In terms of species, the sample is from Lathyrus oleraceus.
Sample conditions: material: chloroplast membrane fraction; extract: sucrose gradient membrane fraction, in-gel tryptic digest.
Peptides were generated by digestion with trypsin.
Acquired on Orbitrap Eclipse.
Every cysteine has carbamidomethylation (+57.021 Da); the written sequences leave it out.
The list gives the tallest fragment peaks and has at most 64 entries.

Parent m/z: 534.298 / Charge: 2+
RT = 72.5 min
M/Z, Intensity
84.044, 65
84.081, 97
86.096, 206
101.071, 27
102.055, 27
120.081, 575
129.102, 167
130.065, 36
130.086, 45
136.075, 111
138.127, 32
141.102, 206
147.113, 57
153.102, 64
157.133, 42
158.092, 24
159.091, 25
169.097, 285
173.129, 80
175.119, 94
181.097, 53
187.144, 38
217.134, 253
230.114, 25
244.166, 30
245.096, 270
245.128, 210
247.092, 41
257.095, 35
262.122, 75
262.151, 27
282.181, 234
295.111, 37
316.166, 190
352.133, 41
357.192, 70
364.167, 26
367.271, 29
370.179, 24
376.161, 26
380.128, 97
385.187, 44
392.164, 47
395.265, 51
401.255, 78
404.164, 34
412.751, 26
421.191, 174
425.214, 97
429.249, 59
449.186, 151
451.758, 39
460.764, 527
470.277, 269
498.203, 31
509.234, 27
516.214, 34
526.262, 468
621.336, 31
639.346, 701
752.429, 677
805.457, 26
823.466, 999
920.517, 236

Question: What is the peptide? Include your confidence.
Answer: FPALLTYSR [0.99]

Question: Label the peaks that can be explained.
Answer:
175.119 → y1 +R
262.151 → y2 +S
425.214 → y3 +Y
526.262 → y4 +T
639.346 → y5 +L
752.429 → y6 +L
823.466 → y7 +A
920.517 → y8 +P
460.764 → y8^2
245.128 → b2 +FP
316.166 → b3 +A
429.249 → b4 +L
158.092 → y1-NH3
509.234 → y4-NH3
621.336 → y5-H2O
805.457 → y7-H2O
451.758 → y8-H2O^2
217.134 → a2
401.255 → a4
141.102 → PA-CO internal
169.097 → PA internal
282.181 → PAL internal
395.265 → PALL internal
86.096 → imm(L/I)
120.081 → imm(F)
136.075 → imm(Y)

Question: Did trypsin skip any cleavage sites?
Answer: It has none.

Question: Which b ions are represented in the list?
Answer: b2, b3 and b4.

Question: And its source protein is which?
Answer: Transcription termination factor mterf5 (KIW84_014400, A0A9D5BMZ1, Pisum sativum), residues 306 to 314.

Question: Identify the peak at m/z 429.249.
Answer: The m/z 429.249 peak is b4, meaning the first 4 residues (FPAL), charge 1+.